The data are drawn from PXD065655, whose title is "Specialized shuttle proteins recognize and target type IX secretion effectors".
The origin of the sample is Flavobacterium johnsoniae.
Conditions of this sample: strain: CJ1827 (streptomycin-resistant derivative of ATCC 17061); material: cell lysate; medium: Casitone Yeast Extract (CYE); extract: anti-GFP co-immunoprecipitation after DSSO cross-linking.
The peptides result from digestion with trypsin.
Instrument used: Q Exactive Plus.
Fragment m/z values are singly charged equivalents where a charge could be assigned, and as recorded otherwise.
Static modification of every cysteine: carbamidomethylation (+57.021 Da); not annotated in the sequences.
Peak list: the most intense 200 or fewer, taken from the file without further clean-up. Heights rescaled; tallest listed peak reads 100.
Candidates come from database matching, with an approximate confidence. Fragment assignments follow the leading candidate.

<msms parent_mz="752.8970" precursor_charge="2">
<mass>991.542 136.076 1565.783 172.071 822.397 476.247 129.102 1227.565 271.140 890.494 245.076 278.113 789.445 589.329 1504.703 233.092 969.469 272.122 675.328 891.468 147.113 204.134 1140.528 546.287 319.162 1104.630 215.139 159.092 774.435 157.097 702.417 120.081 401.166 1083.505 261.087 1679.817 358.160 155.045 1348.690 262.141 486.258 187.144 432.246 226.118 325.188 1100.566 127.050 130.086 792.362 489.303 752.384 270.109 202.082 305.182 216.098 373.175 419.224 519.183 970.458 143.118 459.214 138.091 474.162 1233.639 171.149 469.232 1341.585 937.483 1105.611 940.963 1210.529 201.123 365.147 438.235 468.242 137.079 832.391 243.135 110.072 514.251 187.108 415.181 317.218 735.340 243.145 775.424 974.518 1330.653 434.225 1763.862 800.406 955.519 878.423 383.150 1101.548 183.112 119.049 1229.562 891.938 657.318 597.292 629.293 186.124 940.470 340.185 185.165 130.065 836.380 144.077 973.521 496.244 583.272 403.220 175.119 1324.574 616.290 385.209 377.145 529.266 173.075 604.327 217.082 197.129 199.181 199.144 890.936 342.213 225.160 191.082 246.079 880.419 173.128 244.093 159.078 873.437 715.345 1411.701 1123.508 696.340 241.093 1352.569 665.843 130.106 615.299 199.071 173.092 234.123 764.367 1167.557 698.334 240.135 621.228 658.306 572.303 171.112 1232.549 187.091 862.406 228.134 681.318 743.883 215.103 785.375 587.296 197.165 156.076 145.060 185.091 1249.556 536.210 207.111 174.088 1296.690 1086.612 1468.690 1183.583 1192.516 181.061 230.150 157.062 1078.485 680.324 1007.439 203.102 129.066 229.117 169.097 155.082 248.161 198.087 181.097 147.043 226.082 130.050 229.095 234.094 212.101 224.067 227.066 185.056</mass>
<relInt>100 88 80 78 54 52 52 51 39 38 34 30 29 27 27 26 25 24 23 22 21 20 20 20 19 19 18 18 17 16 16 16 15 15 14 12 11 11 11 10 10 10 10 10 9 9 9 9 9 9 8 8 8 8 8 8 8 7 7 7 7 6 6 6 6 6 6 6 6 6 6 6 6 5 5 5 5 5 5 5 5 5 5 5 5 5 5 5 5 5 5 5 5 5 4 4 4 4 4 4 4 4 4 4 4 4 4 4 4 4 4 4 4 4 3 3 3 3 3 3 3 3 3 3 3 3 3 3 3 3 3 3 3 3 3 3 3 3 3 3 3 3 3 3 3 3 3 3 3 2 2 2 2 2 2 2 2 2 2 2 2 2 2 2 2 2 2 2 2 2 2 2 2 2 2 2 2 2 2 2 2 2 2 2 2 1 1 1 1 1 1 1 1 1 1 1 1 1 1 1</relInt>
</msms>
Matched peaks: y1 +K = 147.113, y2 +T = 248.161, y3 +G = 305.182, y4 +N = 419.224, y5 +G = 476.247, y6 +I = 589.329, y7 +L = 702.417, y8 +S = 789.445, y9 +T = 890.494, y10 +T = 991.542, y11 +L = 1104.630, y13 +DE = 1348.690, b2 +GV = 157.097, b3 +D = 272.122, b4 +E = 401.166, b5 +L = 514.251, b6 +T = 615.299, y1-NH3 = 130.086, y2-H2O = 230.150, y6-NH3 = 572.303, y10-NH3 = 974.518, y11-H2O = 1086.612, y13-H2O^2 = 665.843, b5-H2O = 496.244, b6-H2O = 597.292, b7-H2O = 698.334, b8-H2O = 785.375, b12-NH3 = 1183.583, a2 = 129.102, a4 = 373.175, a5 = 486.258, internal-GNG = 229.095, internal-DEL = 358.160, internal-LTTS = 403.220
Candidate: GVDELTTSLIGNGTK
Probability: 98%
Mods: none
Elemental formula: C63H109N17O25
Bonds covered: 13 of 14
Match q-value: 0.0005
Neutral mass: 1503.779 Da